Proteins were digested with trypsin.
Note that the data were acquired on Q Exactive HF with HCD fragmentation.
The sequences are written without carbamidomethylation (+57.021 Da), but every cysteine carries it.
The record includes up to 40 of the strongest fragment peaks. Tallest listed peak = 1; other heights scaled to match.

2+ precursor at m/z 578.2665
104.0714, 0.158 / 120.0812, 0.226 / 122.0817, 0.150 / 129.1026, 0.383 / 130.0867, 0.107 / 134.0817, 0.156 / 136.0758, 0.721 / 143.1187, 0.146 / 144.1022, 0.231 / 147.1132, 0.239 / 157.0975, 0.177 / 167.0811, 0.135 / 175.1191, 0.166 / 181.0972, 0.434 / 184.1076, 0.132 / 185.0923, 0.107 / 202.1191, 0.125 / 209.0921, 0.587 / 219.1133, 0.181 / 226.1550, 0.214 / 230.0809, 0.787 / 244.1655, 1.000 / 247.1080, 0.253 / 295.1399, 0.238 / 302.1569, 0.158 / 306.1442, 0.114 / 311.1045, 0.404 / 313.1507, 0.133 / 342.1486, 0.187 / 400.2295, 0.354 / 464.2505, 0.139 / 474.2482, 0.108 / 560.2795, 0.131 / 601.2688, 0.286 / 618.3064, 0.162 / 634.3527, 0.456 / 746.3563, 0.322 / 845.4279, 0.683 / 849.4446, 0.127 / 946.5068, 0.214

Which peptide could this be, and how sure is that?
YM(+15.99)VQW(+31.99)PGAR
Probability correct: 0.90

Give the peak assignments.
{"immonium Y": 136.0758, "y7": 845.4279, "b2": 311.1045, "y4": 400.2295, "y6": 746.3563, "y5-NH3": 601.2688, "b2-CH4SO": 247.1080, "y1": 175.1191, "y5": 618.3064}

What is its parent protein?
Constitutive coactivator of PPAR-gamma-like protein 1 (FAM120A, Q9NZB2), residues 721 to 729.